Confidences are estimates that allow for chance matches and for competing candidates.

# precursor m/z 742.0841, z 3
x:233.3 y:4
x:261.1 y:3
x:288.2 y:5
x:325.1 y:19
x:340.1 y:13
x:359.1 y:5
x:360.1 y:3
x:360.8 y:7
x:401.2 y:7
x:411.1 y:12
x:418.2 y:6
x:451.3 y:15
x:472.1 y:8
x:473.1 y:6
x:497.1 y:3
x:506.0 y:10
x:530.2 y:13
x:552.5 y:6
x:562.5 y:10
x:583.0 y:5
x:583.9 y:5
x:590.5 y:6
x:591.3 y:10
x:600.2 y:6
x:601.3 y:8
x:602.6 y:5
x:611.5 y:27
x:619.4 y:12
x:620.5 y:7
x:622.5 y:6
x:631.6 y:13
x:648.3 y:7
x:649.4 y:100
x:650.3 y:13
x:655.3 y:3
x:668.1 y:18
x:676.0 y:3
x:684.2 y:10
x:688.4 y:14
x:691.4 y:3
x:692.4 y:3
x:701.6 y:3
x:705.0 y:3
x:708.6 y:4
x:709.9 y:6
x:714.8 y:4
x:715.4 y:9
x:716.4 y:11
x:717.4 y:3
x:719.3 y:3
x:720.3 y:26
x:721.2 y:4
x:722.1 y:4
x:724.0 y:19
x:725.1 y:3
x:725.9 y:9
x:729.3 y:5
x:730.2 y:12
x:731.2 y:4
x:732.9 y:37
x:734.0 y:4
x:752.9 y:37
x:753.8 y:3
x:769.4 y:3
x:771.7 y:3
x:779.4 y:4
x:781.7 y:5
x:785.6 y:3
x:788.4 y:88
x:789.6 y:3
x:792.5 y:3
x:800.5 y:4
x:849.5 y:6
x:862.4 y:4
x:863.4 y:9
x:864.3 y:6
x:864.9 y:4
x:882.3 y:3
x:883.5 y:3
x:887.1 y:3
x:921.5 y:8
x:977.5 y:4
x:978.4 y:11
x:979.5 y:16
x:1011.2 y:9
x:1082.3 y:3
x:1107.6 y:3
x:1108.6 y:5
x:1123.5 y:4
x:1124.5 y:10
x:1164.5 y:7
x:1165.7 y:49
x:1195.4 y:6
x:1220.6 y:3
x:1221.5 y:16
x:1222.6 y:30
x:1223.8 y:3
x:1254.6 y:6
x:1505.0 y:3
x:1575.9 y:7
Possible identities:
  (+304.21)-LGFGLEDEPLEAPTK(+304.21), confident
Precursor error: +0.9 ppm
Matched intensity: 42%
Protein match: Erlin-2 (Erlin2, Q8BFZ9)
Residues whose order the peaks leave open: G2-L5, D7-E8
Annotated peaks: 451.3 -> y(1), 552.5 -> y(2), 649.4 -> y(3), 325.1 -> y(3)^2, 720.3 -> y(4), 849.5 -> y(5), 530.2 -> y(7)^2, 418.2 -> b(1), 792.5 -> b(5), 921.5 -> b(6), 1165.7 -> b(8), 631.6 -> b(9)^2, 688.4 -> b(10)^2, 752.9 -> b(11)^2, 1575.9 -> b(12), 788.4 -> b(12)^2, 650.3 -> y(3) 13C, 721.2 -> y(4) 13C

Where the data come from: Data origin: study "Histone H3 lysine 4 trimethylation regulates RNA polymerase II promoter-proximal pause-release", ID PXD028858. The sample is from Mus musculus. Proteins were cut into peptides with trypsin. Which instrument and fragmentation? Orbitrap Fusion Lumos and CID. Low-resolution MS/MS; allow 0.5 m/z on fragment masses.